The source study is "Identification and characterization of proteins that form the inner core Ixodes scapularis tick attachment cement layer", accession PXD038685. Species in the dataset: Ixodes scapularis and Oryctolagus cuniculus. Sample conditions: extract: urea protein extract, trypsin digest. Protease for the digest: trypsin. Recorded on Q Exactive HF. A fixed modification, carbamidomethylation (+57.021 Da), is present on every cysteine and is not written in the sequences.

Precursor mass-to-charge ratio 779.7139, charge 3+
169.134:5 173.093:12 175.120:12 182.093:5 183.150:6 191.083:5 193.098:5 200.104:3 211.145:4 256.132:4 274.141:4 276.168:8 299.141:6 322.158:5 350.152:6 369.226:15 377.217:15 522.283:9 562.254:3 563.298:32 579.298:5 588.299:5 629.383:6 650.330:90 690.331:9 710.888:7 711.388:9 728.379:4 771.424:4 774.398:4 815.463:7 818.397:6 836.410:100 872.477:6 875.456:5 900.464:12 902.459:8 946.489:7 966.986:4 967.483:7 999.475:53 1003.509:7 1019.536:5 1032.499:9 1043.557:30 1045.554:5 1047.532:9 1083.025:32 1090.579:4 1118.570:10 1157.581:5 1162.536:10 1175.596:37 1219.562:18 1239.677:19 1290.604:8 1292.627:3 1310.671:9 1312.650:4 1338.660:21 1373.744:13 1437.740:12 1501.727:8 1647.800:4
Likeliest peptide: TATMERPIFAGYYWSWTTR
Probability correct: 99%
Close rivals: none in contention
PTMs: none
Elemental formula: C109H153N27O29S
Matched intensity: 75%
Bonds covered: 16 of 18
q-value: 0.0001
From protein: Putative vitellogenin-b (A0A4D5RKK6)
Residues: 139-157
Order not shown by the fragments: T1-A2, P7-I8
Peaks accounted for:
175.120  y1
276.168  y2
377.217  y3
563.298  y4
650.330  y5
836.410  y6
999.475  y7
1162.536  y8
1219.562  y9
1290.604  y10
1647.800  y13
902.459  y14^2
966.986  y15^2
1032.499  y16^2
1083.025  y17^2
173.093  b2
274.141  b3
690.331  b6
900.464  b8
1047.532  b9
1118.570  b10
1175.596  b11
588.299  b11^2
1338.660  b12
1501.727  b13
818.397  y6-18
256.132  b3-18
1157.581  b11-18
579.298  b11-18^2
872.477  a8
1019.536  a9
1090.579  a10
1310.671  a12
183.150  int PI-28
211.145  int PI
322.158  int YW-28
350.152  int YW
967.483  y15^2 iso1